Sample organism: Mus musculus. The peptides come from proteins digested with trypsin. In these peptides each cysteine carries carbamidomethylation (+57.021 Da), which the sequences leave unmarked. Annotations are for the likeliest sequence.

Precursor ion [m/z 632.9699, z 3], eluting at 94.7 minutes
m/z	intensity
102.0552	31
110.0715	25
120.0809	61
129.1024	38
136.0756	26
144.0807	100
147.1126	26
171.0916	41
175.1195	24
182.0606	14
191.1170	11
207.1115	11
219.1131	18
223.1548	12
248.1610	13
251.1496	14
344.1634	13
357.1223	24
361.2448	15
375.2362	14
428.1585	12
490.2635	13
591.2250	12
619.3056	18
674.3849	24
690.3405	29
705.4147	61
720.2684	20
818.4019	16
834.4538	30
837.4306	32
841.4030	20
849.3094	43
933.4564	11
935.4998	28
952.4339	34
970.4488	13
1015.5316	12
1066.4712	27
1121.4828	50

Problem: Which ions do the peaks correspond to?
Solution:
147.1126: y1
248.1610: y2
361.2448: y3
705.4147: y7
834.4538: y8
935.4998: y9
344.1634: b3
591.2250: b5
720.2684: b6
849.3094: b7
129.1024: y1-18
102.0552: immonium E

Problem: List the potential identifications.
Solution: M(ox)PVSCEELTEGSSLLTK
Confidence in the match: high, 99%
Other possibilities: -

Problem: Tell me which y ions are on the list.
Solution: y1, y2, y3, y7, y8 and y9.